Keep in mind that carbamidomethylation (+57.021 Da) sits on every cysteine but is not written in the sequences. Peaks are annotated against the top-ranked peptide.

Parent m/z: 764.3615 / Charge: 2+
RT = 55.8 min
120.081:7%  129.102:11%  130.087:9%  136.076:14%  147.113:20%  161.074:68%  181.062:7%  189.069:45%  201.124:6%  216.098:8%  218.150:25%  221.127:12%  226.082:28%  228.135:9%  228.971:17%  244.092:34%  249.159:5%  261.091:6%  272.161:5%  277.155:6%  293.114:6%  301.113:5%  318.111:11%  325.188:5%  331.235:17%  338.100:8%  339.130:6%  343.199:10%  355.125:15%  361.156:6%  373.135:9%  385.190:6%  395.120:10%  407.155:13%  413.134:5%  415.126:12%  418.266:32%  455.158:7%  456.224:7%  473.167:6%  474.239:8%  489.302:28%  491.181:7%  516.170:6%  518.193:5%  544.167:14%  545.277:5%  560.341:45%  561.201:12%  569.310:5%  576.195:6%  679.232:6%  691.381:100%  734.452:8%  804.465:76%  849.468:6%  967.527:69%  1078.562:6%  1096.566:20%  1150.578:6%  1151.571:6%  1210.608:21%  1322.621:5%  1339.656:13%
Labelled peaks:
| m/z | ion |
|---|---|
| 691.38 | y7+ |
| 804.47 | y8+ |
| 967.53 | y9+ |
| 161.07 | a2+ |
| 189.07 | b2+ |
| 560.34 | y6+ |
| 244.09 | int EN |
| 418.27 | y4+ |
| 489.30 | y5+ |
| 226.08 | int EN-H2O |
| 218.15 | y2+ |
| 1210.61 | y11+ |
| 1096.57 | y10+ |
| 147.11 | y1+ |
| 331.24 | y3+ |
| 355.13 | int ENE-H2O |
| 136.08 | immonium Y |
| 544.17 | b5-NH3+ |
| 1339.66 | y12+ |
| 407.16 | int NEY |
| 415.13 | b4-NH3+ |
| 561.20 | b5+ |
| 129.10 | y1-H2O+ |
| 318.11 | b3+ |
| 343.20 | int AASL |
| 130.09 | y1-NH3+ |
| 373.14 | int ENE |
| 216.10 | int EN-CO |
| 261.09 | int ME |
| 361.16 | int MAAS |
| 293.11 | int EY |
| 277.16 | int YI |
| 201.12 | y2-NH3+ |
| 1078.56 | y10-H2O+ |
| 1322.62 | y12-NH3+ |
| 249.16 | int YI-CO |
| 272.16 | int ASL |
Possible identities:
- GMENEYIMAASLAK: 0.99
Calculated mass: 1526.7109 Da
Mass error: -1.6 ppm
Intensity explained: 81%
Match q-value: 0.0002

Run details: Recorded for this sample: organism: Metallosphaera javensis and Candidatus Micrarchaeota ARM-1; material: whole cells; treatment: co-culture with symbiont ARM-1. enzyme=trypsin. Mass spectrometer: Orbitrap Exploris 480. Fragmentation method: HCD.